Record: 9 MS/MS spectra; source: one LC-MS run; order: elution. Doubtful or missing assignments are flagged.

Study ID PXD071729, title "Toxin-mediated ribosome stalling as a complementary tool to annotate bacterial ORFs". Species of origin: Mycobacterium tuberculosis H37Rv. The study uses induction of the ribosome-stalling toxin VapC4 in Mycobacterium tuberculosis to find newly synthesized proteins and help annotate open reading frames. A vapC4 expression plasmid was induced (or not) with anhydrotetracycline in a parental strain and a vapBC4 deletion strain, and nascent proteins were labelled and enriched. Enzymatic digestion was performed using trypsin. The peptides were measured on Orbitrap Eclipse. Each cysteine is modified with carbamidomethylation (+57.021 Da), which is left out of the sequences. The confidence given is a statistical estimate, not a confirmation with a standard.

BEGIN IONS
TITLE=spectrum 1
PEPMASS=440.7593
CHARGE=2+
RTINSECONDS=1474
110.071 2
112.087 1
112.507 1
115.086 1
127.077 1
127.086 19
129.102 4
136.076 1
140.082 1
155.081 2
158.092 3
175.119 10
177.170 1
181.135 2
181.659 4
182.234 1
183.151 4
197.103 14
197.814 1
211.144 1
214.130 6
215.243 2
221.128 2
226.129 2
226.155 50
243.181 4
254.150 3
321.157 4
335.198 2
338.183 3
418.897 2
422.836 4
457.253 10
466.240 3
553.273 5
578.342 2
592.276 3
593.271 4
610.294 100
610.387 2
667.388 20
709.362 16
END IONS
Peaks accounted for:
y7: 667.388
b2-17: 197.103
y5: 457.253
y1: 175.119
b2: 214.130
y1-17: 158.092
b6: 578.342
immonium R-17: 112.087
Best match: GRPLPGAGR, 65%; alternatively anything else, 35%

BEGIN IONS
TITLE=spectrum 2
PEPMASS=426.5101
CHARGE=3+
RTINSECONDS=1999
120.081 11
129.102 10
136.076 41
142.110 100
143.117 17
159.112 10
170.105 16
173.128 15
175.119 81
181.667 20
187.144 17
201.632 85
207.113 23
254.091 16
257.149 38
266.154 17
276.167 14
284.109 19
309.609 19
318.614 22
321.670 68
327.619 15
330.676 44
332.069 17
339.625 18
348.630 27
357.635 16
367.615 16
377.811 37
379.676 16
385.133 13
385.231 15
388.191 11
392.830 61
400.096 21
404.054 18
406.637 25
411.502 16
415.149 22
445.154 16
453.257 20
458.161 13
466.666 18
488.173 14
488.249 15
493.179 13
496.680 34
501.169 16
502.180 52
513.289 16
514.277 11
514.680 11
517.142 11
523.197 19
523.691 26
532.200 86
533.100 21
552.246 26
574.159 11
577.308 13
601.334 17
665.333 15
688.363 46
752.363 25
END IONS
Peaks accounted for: none
Best match: unidentified

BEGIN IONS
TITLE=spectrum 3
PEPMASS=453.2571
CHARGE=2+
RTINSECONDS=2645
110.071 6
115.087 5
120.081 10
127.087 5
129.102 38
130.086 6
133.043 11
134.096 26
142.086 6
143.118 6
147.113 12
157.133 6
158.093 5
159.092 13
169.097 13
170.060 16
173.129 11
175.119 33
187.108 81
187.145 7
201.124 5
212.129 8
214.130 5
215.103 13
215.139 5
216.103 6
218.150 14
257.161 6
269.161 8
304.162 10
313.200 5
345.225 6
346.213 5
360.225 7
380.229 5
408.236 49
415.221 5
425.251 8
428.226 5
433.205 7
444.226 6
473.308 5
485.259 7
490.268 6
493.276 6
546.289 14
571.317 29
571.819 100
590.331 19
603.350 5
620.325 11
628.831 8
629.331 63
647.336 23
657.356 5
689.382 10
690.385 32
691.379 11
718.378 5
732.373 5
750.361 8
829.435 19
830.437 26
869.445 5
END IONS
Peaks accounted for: none
Best match: no reliable match

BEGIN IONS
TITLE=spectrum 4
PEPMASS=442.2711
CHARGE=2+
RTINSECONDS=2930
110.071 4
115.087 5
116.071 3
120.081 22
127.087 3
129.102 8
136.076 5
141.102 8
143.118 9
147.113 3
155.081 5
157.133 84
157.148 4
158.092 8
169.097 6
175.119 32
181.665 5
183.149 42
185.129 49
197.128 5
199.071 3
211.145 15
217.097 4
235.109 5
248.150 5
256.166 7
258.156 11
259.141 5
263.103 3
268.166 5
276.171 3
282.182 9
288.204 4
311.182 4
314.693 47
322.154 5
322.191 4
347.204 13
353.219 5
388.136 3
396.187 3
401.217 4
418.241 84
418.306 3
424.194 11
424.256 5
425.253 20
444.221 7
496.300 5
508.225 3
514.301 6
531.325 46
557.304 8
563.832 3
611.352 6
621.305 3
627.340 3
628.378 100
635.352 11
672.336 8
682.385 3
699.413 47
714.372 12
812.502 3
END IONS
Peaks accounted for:
y5: 628.378
a2: 157.133
y3: 418.241
b2: 185.129
y6: 699.413
y5^2: 314.693
y4: 531.325
PI-28 internal: 183.149
PI internal: 211.145
IAP internal: 282.182
AP-28 internal: 141.102
y1-18: 129.102
b3: 256.166
y4-17: 514.301
y5-17: 611.352
AP internal: 169.097
b4: 353.219
y3-17: 401.217
y6-17: 682.385
y7: 812.502
y1: 147.113
Best match: AIAPIDRK, 50%; alternatively anything else, 50%

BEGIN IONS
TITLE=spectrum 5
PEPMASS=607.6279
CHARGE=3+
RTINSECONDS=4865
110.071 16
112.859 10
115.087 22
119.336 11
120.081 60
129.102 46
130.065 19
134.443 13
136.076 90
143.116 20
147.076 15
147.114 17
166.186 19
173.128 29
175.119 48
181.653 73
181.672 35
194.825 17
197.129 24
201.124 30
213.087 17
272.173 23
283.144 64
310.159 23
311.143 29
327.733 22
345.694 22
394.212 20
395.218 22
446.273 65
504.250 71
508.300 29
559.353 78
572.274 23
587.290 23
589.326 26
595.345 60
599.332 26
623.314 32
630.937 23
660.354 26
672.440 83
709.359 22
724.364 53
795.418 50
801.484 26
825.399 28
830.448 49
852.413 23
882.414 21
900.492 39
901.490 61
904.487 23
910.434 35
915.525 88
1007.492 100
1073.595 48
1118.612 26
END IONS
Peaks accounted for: none
Best match: not identified

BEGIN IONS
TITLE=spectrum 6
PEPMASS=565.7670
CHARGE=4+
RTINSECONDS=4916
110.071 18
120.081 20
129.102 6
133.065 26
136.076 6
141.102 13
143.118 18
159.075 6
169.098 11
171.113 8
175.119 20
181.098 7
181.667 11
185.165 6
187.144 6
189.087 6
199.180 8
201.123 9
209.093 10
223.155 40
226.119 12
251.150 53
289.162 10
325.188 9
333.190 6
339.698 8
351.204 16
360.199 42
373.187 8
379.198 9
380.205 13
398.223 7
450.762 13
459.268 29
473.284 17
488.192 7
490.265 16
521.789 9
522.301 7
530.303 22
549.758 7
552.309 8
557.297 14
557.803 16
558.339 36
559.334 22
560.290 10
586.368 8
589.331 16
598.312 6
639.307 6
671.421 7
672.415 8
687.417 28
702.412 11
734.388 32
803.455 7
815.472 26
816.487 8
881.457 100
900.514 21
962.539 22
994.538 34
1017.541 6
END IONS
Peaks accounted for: none
Best match: unknown
Several fragments fit a peptide of similar m/z: APFQTLLANR, 2+, precursor 565.82. Ions: b2 169.098, y1 175.119, y2 289.162, y3 360.199, y4 473.284, y5 586.368, y6 687.417, y7 815.472, y8 962.539

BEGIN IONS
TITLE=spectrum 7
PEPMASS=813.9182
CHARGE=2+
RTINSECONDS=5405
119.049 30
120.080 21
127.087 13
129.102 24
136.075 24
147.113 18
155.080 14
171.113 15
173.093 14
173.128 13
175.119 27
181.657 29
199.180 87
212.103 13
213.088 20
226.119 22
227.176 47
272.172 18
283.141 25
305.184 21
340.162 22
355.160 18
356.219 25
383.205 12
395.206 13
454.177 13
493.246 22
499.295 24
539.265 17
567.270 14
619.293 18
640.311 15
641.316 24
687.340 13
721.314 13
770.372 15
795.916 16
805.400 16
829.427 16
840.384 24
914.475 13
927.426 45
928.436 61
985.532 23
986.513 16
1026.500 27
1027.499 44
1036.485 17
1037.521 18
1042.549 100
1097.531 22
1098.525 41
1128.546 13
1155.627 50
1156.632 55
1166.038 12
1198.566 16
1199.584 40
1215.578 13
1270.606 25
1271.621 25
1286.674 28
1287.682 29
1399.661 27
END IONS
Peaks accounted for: none
Best match: unknown
Several fragments fit a peptide of similar m/z: LIEATAVSAEFGMTGK, 2+, precursor 812.92. Ions: y1 147.113, b2 227.176, y3 305.184, b3 356.219, y5 493.246, y6 640.311, y9 927.426, y11 1097.531

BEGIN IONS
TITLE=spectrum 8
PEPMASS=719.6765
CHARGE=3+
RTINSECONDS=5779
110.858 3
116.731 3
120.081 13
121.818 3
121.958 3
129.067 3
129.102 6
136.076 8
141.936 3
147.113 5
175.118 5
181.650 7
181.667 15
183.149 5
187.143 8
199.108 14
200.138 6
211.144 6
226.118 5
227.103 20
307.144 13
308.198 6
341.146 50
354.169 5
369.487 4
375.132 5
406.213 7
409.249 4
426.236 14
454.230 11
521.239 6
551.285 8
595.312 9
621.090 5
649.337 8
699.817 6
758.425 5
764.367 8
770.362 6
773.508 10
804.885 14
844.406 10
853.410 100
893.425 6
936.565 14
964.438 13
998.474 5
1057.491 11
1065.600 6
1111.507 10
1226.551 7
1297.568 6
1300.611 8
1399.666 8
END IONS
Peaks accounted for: none
Best match: unassigned

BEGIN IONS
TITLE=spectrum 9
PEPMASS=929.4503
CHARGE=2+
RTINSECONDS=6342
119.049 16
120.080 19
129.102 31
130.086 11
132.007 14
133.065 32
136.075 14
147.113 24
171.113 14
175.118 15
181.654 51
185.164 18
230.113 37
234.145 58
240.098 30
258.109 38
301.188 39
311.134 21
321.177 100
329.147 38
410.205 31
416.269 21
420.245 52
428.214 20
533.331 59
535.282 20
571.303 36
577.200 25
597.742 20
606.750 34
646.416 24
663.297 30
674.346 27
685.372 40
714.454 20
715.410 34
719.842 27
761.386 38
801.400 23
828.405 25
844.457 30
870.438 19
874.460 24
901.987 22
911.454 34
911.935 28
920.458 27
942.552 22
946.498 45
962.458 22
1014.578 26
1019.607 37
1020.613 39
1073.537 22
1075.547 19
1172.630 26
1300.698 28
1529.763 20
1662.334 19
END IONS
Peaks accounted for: none
Best match: no reliable match